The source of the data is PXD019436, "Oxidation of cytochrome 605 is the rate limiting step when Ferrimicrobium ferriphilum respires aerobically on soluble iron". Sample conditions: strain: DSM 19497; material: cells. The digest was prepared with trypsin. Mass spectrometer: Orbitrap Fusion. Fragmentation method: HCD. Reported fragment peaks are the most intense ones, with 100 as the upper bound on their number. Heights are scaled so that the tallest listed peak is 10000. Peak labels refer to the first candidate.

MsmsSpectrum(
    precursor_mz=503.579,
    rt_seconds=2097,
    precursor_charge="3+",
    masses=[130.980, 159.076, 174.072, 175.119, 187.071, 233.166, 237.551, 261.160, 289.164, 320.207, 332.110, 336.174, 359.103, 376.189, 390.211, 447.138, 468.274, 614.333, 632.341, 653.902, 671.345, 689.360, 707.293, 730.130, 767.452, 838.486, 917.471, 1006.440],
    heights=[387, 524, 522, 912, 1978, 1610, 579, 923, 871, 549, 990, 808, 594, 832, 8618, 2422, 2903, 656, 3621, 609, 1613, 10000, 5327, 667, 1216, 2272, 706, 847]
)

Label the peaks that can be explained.
- y(1) +R, 175.12
- y(2) +N, 289.16
- y(3) +T, 390.21
- y(5) +EL, 632.34
- y(6) +G, 689.36
- y(8) +DL, 917.47
- b(2) +LF, 261.16
- b(3) +D, 376.19
- b(6) +SED, 707.29
- b(9) +LGE, 1006.44
- y(5)-18, 614.33
- y(6)-18, 671.35
- y(6)-18(2+), 336.17
- a(2), 233.17
- internal GE-28, 159.08
- internal GE, 187.07
- internal DSE, 332.11
- internal DSED, 447.14

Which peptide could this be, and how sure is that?
LFDSEDLGELTNR (99%)

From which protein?
NAD-specific glutamate dehydrogenase (gdhB, A0A0D8FYP6), residues 1395 to 1407.

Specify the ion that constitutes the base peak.
Peak at m/z 689.360, assigned y(6): the last 6 residues (GELTNR), charge 1+.

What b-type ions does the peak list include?
b2, b3, b6 and b9.